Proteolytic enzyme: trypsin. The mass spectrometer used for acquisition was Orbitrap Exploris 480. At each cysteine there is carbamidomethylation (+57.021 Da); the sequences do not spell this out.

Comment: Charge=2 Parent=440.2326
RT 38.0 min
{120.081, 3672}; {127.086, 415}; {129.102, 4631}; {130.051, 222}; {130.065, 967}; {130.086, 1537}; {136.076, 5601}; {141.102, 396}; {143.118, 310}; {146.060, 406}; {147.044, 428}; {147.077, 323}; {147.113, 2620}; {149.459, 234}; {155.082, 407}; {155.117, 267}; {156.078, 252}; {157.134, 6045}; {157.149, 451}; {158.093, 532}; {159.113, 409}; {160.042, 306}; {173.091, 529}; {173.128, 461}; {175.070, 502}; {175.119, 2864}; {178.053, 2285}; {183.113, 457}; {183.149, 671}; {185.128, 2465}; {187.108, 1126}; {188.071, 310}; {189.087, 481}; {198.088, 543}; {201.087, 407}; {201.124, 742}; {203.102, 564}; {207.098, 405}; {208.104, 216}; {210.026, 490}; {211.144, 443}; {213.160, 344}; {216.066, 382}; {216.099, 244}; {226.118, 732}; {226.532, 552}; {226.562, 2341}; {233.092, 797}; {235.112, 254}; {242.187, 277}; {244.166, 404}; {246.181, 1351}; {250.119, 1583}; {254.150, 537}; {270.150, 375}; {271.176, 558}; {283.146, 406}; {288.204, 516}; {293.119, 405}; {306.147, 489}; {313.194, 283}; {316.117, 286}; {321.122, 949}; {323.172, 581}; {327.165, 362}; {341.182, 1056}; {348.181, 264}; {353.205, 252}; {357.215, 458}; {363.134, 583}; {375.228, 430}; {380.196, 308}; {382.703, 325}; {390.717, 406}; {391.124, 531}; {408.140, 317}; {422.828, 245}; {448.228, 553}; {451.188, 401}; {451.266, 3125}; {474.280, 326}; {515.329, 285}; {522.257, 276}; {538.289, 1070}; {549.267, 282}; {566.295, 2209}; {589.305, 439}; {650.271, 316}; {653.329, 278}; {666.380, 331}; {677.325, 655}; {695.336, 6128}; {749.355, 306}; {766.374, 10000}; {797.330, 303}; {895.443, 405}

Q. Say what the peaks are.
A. y1 +R 175.12, y2 +L 288.20, y3 +Y 451.27, y4 +D 566.30, y5 +E 695.34, y6 +A 766.37, b2 +IA 185.13, y1-NH3 158.09, y2-NH3 271.18, y4-NH3 549.27, y5-H2O 677.33, a2 157.13, int(AE-CO) 173.09, int(AE) 201.09, int(AED) 316.12, int(EDY) 408.14, imm. Y 136.08

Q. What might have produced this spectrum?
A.
  IAEDYLR (confident)